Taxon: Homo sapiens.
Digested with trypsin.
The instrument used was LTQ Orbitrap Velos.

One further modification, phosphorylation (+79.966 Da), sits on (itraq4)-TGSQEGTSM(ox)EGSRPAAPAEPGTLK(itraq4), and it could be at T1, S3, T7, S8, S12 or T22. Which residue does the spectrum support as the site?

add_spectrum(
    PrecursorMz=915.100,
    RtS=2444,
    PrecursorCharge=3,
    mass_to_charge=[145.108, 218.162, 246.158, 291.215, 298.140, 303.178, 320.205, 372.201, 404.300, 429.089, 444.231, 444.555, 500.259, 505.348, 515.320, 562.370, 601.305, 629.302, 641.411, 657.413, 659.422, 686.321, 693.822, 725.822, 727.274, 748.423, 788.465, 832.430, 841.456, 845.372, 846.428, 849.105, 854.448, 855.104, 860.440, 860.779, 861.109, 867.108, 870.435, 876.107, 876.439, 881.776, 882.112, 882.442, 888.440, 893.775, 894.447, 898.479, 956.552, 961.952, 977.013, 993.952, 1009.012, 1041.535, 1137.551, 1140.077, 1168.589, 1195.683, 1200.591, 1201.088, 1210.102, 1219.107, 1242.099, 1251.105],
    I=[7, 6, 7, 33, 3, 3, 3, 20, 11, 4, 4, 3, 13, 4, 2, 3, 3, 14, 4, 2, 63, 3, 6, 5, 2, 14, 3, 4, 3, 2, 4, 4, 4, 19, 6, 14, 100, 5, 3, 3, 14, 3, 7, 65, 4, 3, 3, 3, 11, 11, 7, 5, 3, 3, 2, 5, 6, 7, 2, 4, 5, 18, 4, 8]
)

Site assignment: S3 ((itraq4)-TGS(ph)QEGTSM(ox)EGSRPAAPAEPGTLK(itraq4)). b1 at 246.158 and b2 at 303.178 can be explained by S3 but not by T1. Modification at S3 explains b5 at 727.274 and y19++ at 1009.012; modification at T7 does not. S3 fits b5 at 727.274 and y19++ at 1009.012; the alternative, S8, fails to.

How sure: 99%
Marked peaks: parent-H3PO4+++ (882.442); y5 (659.422); y1 (291.215); b3-H3PO4 (372.201); y14++ (748.423); b5-H3PO4 (629.302); b4-H3PO4 (500.259); y2 (404.300); y8 (956.552); y19-CH4SO++ (977.013); y11 (1195.683); b1 (246.158); whole tag (145.108); a1 (218.162); b13-H3PO4++ (725.822); b19-H3PO4++ (993.952); y5-H2O (641.411); y3 (505.348); y23-H3PO4++ 13C (1201.088); b6-H3PO4 (686.321); parent-CH4SO+++ (893.775); int(PAE) (298.140); y19++ (1009.012); b2 (303.178); y4 (562.370); y6 (788.465); b5 (727.274); y23-H3PO4++ (1200.591)